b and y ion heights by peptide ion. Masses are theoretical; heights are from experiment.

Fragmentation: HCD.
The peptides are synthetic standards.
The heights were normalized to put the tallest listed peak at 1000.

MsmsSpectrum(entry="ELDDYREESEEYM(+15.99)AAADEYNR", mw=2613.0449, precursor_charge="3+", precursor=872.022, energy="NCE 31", mz=np.array([909.41, 767.33, 838.37, 1395.55, 696.29, 581.27, 1266.51, 1056.44, 452.23, 698.28, 1558.62, 1186.47, 1050.44, 1137.47, 175.12, 1071.44, 633.76, 1219.50, 779.81, 1128.95, 289.16, 243.13, 921.39, 528.72, 792.35, 610.26]), abundance=np.array([1000, 856, 814, 502, 449, 422, 240, 210, 167, 157, 130, 111, 109, 106, 81, 78, 67, 64, 56, 33, 30, 28, 25, 22, 22, 19]), ion=["y8", "y6", "y7", "b11", "y5", "y4", "b10", "y9", "y3", "b11^2", "b12", "y19^2", "b8", "b9", "y1", "y17^2", "b10^2", "y10", "b12^2", "y18^2", "y2", "b2", "b7", "y9^2", "b6", "y10^2"])

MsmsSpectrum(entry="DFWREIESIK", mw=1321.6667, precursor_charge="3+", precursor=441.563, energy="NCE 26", mz=np.array([530.79, 147.11, 437.75, 476.27, 347.23, 734.33, 263.10, 260.20, 604.33]), abundance=np.array([1000, 244, 83, 77, 62, 51, 49, 42, 31]), ion=["y8^2", "y1", "y7^2", "y4", "y3", "b5", "b2", "y2", "y9^2"])

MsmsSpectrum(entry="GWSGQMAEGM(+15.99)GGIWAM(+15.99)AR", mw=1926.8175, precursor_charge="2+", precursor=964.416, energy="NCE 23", mz=np.array([650.31, 1081.49, 877.43, 842.87, 464.23, 1210.53, 1281.57, 393.19, 799.35, 1412.61, 1278.52, 246.16, 847.34, 718.30, 647.26]), abundance=np.array([1000, 942, 908, 784, 610, 552, 516, 502, 285, 260, 254, 235, 207, 202, 201]), ion=["y5", "y10", "y8", "y16^2", "y4", "y11", "y12", "y3", "y15^2", "y13", "b13", "y2", "b8", "b7", "b6"])

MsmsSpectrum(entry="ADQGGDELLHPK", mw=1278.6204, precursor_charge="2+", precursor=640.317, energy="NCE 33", mz=np.array([244.17, 965.51, 381.22, 908.48, 187.07, 736.44, 494.31, 607.39, 851.46, 315.13, 147.11, 1036.47, 547.29, 604.80, 786.33, 372.15, 1093.56, 673.24, 454.75, 483.26, 899.41, 426.23, 544.20]), abundance=np.array([1000, 823, 428, 308, 287, 196, 176, 172, 125, 108, 86, 82, 68, 44, 44, 32, 18, 18, 12, 12, 10, 10, 9]), ion=["y2", "y9", "y3", "y8", "b2", "y6", "y4", "y5", "y7", "b3", "y1", "b10", "y10^2", "y11^2", "b8", "b4", "y10", "b7", "y8^2", "y9^2", "b9", "y7^2", "b6"])

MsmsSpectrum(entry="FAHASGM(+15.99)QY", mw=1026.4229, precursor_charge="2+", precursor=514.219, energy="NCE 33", mz=np.array([182.08, 718.30, 571.26, 356.17, 427.21, 846.36, 359.65, 514.24, 310.14, 219.11, 809.32, 423.68, 405.17]), abundance=np.array([1000, 473, 466, 393, 204, 137, 132, 109, 72, 71, 27, 19, 12]), ion=["y1", "b7", "b6", "b3", "b4", "b8", "b7^2", "b5", "y2", "b2", "y7", "b8^2", "y7^2"])

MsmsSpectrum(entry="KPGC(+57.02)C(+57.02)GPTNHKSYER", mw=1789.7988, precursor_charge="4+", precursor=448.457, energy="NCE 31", mz=np.array([566.28, 594.79, 554.26, 517.75, 443.21, 467.22, 467.23, 682.35, 175.12, 554.91, 410.21, 660.26, 377.86, 226.15, 674.81, 819.41, 450.21, 933.45, 783.33, 396.86, 304.16, 603.24, 1034.50, 283.18, 496.56, 330.63, 539.57, 744.33]), abundance=np.array([1000, 441, 394, 312, 223, 215, 215, 215, 177, 174, 156, 146, 132, 125, 107, 97, 81, 66, 61, 55, 48, 43, 29, 29, 28, 24, 22, 19]), ion=["y9^2", "y10^2", "y4", "y8^2", "b4", "y3", "y7^2", "y5", "y1", "y14^3", "y6^2", "b6", "y9^3", "b2", "y11^2", "y6", "y11^3", "y7", "y13^2", "y10^3", "y2", "b5", "y8", "b3", "b13^3", "b6^2", "b14^3", "b13^2"])

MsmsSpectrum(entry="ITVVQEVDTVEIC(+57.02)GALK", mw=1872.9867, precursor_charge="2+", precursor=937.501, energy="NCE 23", mz=np.array([1105.56, 1204.62, 1333.67, 1461.73, 790.41, 548.29, 670.38, 413.28, 990.53, 780.90, 1560.79, 769.45, 314.21, 889.48, 731.37, 541.33, 661.37, 388.26, 830.43, 884.47, 985.52, 1084.59, 215.14, 260.20, 1213.63, 1326.72, 147.11, 1486.75, 1659.86, 331.23]), abundance=np.array([1000, 854, 832, 819, 681, 422, 389, 384, 336, 324, 321, 301, 275, 260, 241, 228, 225, 171, 170, 166, 156, 129, 116, 113, 104, 83, 78, 42, 41, 32]), ion=["y10", "y11", "y12", "y13", "y7", "y5", "b6", "b4", "y9", "y14^2", "y14", "b7", "b3", "y8", "y13^2", "b5", "y6", "y4", "y15^2", "b8", "b9", "b10", "b2", "y2", "b11", "b12", "y1", "b13", "y15", "y3"])

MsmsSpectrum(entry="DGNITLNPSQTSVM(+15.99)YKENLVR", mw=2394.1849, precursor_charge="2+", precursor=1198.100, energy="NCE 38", mz=np.array([287.10, 175.12, 921.52, 501.31, 501.23, 400.18, 173.06, 630.36, 1254.65, 1667.84, 387.27, 758.45]), abundance=np.array([1000, 301, 288, 284, 246, 212, 190, 185, 129, 126, 97, 89]), ion=["b3", "y1", "y7", "y4", "b5", "b4", "b2", "y5", "y10", "y14", "y3", "y6"])

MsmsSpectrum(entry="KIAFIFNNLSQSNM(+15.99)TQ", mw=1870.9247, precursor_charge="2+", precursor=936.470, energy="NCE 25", mz=np.array([863.44, 248.12, 147.08, 812.91, 1061.61, 573.38, 811.33, 596.23, 720.44, 313.22, 509.20, 395.16, 460.29, 1148.65, 1276.70, 948.53, 1363.74, 724.29, 834.49, 242.19, 1152.49]), abundance=np.array([1000, 796, 771, 621, 603, 586, 447, 360, 337, 303, 284, 271, 269, 248, 234, 169, 158, 152, 128, 122, 107]), ion=["b15^2", "y2", "y1", "b14^2", "b9", "b5", "y7", "y5", "b6", "b3", "y4", "y3", "b4", "b10", "b11", "b8", "b12", "y6", "b7", "b2", "y10"])

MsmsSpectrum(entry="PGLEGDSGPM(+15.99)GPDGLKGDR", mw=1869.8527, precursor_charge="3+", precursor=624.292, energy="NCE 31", mz=np.array([737.83, 155.08, 651.81, 914.47, 802.35, 887.41, 268.17, 579.78, 397.21, 645.37, 713.31, 457.74, 857.45, 608.29, 175.12, 347.17, 323.19, 858.90, 569.26, 429.23, 475.26, 709.32, 760.39, 1158.56, 848.88, 656.29, 588.35, 454.23, 1061.50, 957.40, 1226.50, 290.15, 1014.42]), abundance=np.array([1000, 955, 758, 684, 681, 674, 594, 543, 531, 499, 482, 446, 444, 440, 426, 411, 407, 374, 325, 298, 284, 221, 114, 87, 81, 75, 73, 71, 55, 52, 48, 41, 37]), ion=["y15^2", "b2", "y13^2", "y9", "y16^2", "y18^2", "b3", "y11^2", "b4", "y6", "b8", "y9^2", "y8", "y12^2", "y1", "y3", "y6^2", "y17^2", "b6", "y8^2", "y4", "y14^2", "y7", "y11", "b18^2", "b7", "y5", "b5", "y10", "b10", "b13", "y2", "b11"])

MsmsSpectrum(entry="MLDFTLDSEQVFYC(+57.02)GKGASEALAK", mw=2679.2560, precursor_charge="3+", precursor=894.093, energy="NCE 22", mz=np.array([1218.57, 1087.53, 980.46, 1037.00, 922.95, 360.16, 245.13, 1161.06, 879.43, 608.27, 701.35, 814.91, 507.23, 836.39, 721.36, 627.81, 147.11, 746.40]), abundance=np.array([1000, 840, 708, 646, 394, 392, 377, 192, 192, 137, 129, 124, 121, 103, 88, 86, 75, 68]), ion=["y22^2", "y20^2", "y18^2", "y19^2", "y17^2", "b3", "b2", "y21^2", "y16^2", "b5", "y13^2", "y15^2", "b4", "b7", "b6", "y12^2", "y1", "y8"])

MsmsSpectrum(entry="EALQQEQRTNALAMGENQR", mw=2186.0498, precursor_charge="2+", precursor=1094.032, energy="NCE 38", mz=np.array([744.87, 175.12, 417.22, 1029.51, 805.36, 201.09, 1204.57, 734.33, 603.28, 989.48, 918.45, 983.49, 809.39, 1103.53, 1198.58]), abundance=np.array([1000, 894, 857, 852, 595, 491, 485, 439, 415, 205, 187, 168, 164, 164, 162]), ion=["y13^2", "y1", "y3", "y18^2", "y7", "b2", "y11", "y6", "y5", "y9", "y8", "b8", "y14^2", "y10", "b10"])

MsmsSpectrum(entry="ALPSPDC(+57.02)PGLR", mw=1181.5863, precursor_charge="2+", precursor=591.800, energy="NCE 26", mz=np.array([499.74, 407.70, 814.39, 998.47, 901.42, 185.13, 451.21, 602.31, 556.28, 442.28, 369.21, 717.33, 282.18]), abundance=np.array([1000, 227, 180, 139, 46, 38, 27, 26, 15, 14, 11, 10, 4]), ion=["y9^2", "y7^2", "y7", "y9", "y8", "b2", "y8^2", "y5", "y10^2", "y4", "b4", "y6", "b3"])